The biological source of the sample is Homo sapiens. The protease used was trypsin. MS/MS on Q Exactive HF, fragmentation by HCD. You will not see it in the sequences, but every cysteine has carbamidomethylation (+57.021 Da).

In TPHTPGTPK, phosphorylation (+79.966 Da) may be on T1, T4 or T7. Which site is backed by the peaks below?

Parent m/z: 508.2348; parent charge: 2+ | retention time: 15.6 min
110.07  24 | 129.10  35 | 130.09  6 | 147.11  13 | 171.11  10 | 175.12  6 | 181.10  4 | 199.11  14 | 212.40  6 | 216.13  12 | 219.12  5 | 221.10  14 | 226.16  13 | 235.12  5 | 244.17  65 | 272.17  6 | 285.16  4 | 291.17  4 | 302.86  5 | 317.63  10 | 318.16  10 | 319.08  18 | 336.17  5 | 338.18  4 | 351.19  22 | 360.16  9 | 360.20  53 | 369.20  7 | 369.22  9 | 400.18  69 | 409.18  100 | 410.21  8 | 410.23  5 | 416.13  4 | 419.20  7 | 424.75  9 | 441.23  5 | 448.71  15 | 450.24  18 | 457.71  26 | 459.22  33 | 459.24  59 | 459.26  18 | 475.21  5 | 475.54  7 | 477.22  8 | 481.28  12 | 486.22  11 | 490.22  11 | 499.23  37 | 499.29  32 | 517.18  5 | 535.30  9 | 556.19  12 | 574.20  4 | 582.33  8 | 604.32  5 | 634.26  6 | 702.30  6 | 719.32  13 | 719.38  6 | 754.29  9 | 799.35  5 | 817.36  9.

Checked against b_2 at 199.11, y_7^2+ at 409.18 and y_8^2+ at 457.71: T4 fits, no fit for T1. For y_5 at 499.29 and b_4 at 517.18, T4 gives a match and placement on T7 gives none. The peptide is TPHT(ph)PGTPK; the site is T4.

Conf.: near certain
Ions assigned:
147.11	y_1
244.17	y_2
499.29	y_5
817.36	y_7
409.18	y_7^2+
457.71	y_8^2+
199.11	b_2
336.17	b_3
517.18	b_4
129.10	y_1-H2O
130.09	y_1-NH3
226.16	y_2-H2O
481.28	y_5-H2O
582.33	y_6-H3PO4
719.38	y_7-H3PO4
799.35	y_7-H2O
360.20	y_7-H3PO4^2+
400.18	y_7-H2O^2+
448.71	y_8-H2O^2+
181.10	b_2-H2O
318.16	b_3-H2O
419.20	b_4-H3PO4
754.29	b_7-H2O
171.11	a_2
459.24	precursor-H3PO4^2+
499.23	precursor-H2O^2+
235.12	internal PH
319.08	internal HT(ph)
416.13	internal PHT(ph)
110.07	imm(H)